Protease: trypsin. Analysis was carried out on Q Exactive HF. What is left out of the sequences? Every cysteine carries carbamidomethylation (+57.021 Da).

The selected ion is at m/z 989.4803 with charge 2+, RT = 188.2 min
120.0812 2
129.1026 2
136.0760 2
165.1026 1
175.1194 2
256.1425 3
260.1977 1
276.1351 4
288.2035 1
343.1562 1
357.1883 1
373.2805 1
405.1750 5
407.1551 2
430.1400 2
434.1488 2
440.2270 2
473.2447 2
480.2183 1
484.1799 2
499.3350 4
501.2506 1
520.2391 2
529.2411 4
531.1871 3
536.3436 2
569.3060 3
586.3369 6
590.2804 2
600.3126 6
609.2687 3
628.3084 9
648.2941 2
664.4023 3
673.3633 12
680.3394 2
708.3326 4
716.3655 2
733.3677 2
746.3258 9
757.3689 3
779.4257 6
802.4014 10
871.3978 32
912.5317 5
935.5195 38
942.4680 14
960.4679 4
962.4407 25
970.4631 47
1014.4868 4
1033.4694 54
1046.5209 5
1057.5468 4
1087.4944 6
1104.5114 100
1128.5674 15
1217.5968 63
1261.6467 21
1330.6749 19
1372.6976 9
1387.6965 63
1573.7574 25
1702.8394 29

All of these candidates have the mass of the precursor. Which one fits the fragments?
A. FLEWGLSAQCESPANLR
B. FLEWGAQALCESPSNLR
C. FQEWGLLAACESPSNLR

C: FQEWGLLAACESPSNLR.

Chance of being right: 99%
Fragment assignments: 175.1194 y1, 288.2035 y2, 586.3369 y5, 673.3633 y6, 802.4014 y7, 962.4407 y8, 1033.4694 y9, 1104.5114 y10, 1217.5968 y11, 1330.6749 y12, 1387.6965 y13, 1573.7574 y14, 1702.8394 y15, 276.1351 b2, 405.1750 b3, 569.3060 y5-NH3, 1087.4944 y10-NH3, 120.0812 immonium F